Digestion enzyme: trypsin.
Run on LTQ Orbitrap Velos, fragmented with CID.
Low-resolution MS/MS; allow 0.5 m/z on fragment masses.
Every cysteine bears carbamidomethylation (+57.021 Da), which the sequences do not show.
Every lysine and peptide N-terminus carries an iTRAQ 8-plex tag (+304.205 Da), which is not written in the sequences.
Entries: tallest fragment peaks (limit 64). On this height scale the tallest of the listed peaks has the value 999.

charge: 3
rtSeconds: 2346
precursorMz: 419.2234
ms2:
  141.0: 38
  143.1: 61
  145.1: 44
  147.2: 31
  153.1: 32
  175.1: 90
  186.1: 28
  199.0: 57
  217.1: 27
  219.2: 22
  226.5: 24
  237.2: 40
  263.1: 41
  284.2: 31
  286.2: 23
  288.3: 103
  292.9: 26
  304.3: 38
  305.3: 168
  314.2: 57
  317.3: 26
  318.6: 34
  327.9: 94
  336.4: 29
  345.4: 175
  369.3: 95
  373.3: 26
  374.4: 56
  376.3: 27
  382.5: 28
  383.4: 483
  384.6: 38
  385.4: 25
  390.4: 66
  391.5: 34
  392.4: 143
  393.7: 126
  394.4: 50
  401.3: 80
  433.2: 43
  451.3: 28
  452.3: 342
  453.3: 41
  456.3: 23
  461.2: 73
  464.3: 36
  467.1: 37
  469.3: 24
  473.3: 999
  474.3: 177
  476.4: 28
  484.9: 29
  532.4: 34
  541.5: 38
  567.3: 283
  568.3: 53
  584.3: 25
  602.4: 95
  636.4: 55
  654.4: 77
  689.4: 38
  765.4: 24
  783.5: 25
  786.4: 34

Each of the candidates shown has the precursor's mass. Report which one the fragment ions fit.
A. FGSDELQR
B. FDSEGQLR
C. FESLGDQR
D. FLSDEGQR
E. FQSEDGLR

Answer: B, FDSEGQLR. A count of matched b and y ions gives 3 for A, 12 for B, 2 for C, 2 for D and 5 for E.

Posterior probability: 99%
Explained peaks:
| m/z | ion |
|---|---|
| 473.3 | y(4) |
| 383.4 | b(4)-H2O++ |
| 452.3 | b(1) |
| 567.3 | b(2) |
| 474.3 | y(4) 13C |
| 345.4 | y(6)++ |
| 392.4 | b(4)++ |
| 393.7 | y(7)-H2O++ |
| 288.3 | y(2) |
| 602.4 | y(5) |
| 327.9 | b(3)++ |
| 175.1 | y(1) |
| 654.4 | b(3) |
| 636.4 | b(3)-H2O |
| 568.3 | b(2) 13C |
| 453.3 | b(1) 13C |
| 237.2 | y(4)++ |
| 689.4 | y(6) |
| 783.5 | b(4) |
| 765.4 | b(4)-H2O |